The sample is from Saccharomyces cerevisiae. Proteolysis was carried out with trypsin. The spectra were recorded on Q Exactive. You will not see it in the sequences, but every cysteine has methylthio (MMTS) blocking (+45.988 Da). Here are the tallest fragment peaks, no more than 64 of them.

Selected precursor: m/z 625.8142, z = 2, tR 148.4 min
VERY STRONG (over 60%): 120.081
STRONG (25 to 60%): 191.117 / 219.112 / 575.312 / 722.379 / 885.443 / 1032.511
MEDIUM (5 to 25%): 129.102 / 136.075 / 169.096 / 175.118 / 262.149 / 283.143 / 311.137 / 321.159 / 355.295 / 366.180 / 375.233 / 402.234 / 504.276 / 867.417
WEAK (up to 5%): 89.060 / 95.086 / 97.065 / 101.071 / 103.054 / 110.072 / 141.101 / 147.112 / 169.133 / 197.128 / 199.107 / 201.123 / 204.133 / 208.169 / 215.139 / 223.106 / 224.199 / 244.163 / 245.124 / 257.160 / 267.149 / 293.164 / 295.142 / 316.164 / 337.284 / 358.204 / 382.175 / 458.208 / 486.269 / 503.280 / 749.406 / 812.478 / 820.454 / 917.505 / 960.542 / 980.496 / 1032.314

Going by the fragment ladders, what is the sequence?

With a charge of 2+, the precursor at m/z 625.8142 amounts to 1249.614 Da as a neutral molecule.

Reading the y ions from the C-terminus, with water plus a proton (19.018) as the start:
y1 175.118: +156.100 = R
y2 262.149: +87.031 = S
y3 375.233: +113.084 = L/I
y4 504.276: +129.043 = E
y5 575.312: +71.036 = A
y6 722.379: +147.067 = F
y7 885.443: +163.064 = Y
y8 1032.511: +147.068 = F
The whole peptide (MH+) lies 218.11 above the last y ion, matching a mass that would fit A + F

b series, reading in from the N-terminus, initial value a proton (1.007):
b2 219.112: +218.105 = a mass that would fit A + F
b3 366.180: +147.068 = F

Combined: [218.105]FYFAELSR. These steps give only the mass of each gap. Each L may be isoleucine.

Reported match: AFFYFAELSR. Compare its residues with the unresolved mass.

AF accounts for the 218.105 gap (calc. 218.106).
Total: 1249.613 Da calculated, 1249.614 Da from the precursor.

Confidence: confident
Fragment matches:
imm F	120.08
imm Y	136.08
y1	175.12
a2	191.12
int(LS)	201.12
b2	219.11
y2-NH3	245.12
y2	262.15
int(FF-CO)	267.15
int(FY-CO)	283.14
int(FF)	295.14
int(FY)	311.14
y3-NH3	358.20
b3	366.18
y3	375.23
int(YFA)	382.18
int(FFY)	458.21
y4-H2O	486.27
y4	504.28
y5	575.31
y6	722.38
y7	885.44
y8	1032.51